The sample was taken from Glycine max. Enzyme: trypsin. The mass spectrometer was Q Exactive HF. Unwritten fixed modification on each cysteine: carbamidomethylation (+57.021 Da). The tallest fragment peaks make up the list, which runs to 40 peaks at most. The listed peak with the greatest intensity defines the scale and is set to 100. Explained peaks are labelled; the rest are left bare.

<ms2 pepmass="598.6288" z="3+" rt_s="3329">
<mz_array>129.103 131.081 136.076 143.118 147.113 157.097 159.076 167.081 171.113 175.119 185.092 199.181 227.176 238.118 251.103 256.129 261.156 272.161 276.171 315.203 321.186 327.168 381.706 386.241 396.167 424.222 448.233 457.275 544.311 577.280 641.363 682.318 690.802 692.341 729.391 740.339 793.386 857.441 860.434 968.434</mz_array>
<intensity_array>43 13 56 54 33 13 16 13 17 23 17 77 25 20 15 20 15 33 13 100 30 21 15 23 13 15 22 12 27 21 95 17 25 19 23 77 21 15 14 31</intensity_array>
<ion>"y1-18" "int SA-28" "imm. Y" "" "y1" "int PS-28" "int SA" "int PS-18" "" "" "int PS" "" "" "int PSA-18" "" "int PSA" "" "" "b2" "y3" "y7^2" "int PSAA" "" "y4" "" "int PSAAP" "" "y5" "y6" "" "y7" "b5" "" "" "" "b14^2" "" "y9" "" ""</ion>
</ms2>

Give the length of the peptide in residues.
17 residues.

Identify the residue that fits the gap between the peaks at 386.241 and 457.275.
Subtraction gives 71.034, which matches the residue mass of alanine (A) (71.037).

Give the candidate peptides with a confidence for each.
FKDYQPSASEPSAAPAK
Confidence: confident, 99%

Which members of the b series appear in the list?
b2, b5 and b14.

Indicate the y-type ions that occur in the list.
y1, y3, y4, y5, y6, y7 and y9.

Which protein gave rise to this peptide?
Acetyltransferase component of pyruvate dehydrogenase complex (LOC100804938, I1KH71), residues 202 to 218.

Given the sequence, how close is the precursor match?
Calculated m/z 598.6283 implies an error of +0.8 ppm.